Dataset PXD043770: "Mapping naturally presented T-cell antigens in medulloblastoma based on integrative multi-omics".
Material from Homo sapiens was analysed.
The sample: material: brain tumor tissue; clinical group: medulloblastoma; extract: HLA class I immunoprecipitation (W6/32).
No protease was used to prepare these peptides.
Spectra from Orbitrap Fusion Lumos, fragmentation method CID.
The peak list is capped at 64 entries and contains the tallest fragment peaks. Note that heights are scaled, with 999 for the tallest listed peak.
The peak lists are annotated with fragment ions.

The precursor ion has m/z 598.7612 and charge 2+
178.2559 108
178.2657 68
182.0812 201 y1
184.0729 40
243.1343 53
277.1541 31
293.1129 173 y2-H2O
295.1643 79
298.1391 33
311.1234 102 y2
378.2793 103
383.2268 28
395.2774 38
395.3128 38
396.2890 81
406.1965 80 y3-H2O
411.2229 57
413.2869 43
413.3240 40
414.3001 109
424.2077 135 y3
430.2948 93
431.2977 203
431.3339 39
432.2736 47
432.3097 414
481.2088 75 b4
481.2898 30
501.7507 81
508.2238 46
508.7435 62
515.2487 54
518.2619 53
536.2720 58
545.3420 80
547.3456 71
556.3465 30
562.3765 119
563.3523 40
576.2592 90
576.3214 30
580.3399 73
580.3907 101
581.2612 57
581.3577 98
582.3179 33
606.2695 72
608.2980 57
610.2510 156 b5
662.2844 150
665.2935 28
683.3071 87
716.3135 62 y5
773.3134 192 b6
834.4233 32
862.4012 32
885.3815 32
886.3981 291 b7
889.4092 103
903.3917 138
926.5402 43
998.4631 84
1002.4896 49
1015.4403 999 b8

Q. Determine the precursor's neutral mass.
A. 1195.508 Da, from (m/z − 1.00728) × 2.

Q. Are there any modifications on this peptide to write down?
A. No, none to report.

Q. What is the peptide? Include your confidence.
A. FFGEEYLEY
ID confidence: very strong
Probably co-isolated: SFTSIM[Oxidation]GYLY/2 at m/z 599.28, with 295.1643 [y2]; 515.2487 [y4]; 536.2720 [b5]; 662.2844 [y5]; 683.3071 [b6]; 862.4012 [y7]; 903.3917 [b8]